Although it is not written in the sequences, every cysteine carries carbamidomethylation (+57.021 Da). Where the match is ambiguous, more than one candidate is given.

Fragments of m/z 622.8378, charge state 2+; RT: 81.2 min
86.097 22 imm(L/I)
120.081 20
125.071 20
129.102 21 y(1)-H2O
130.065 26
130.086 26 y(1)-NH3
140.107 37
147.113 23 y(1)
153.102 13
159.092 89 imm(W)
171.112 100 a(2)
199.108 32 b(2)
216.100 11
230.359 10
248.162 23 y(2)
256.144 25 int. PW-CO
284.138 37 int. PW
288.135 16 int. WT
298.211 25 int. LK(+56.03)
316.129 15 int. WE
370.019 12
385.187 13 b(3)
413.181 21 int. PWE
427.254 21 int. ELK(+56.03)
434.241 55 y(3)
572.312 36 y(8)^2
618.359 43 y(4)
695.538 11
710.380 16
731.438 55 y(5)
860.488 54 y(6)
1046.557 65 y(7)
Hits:
* TPWELK(+56.03)WTK | 90%
Formula: C61H89N13O15 | Precursor error: +0.8 ppm | Backbone bonds with an ion: 8 of 8 | Measured neutral mass: 1243.661 Da | Order taken from the database: none

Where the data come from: Sample organism: Mus musculus. For digestion, trypsin was used. The mass spectrometer was Q Exactive HF.